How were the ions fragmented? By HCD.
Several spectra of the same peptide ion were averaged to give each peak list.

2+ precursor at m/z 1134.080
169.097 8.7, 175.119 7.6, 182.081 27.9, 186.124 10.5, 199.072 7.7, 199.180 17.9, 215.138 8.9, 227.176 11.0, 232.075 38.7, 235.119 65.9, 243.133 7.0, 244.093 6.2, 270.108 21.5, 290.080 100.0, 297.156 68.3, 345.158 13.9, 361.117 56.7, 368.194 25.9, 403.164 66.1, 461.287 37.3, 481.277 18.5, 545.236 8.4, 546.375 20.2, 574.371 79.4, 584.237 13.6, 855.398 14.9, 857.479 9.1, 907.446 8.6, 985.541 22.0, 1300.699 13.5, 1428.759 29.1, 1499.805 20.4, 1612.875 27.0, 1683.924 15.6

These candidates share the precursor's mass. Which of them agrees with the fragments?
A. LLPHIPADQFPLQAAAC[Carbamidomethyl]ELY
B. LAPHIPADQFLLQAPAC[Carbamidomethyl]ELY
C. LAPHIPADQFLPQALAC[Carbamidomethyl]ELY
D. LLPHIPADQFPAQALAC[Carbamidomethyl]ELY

Answer: D

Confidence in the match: 0.99
Identified fragments:
y_1	182.081
a_2	199.180
b_2	227.176
PAQ internal	297.156
LAC[Carbamidomethyl] internal	345.158
AC[Carbamidomethyl]E internal	361.117
PAQA internal	368.194
C[Carbamidomethyl]EL internal	403.164
b_4	461.287
PAQAL internal	481.277
a_5	546.375
b_5	574.371
y_4	584.237
b_8	857.479
b_9	985.541
b_12	1300.699
b_13	1428.759
b_14	1499.805
b_15	1612.875
b_16	1683.924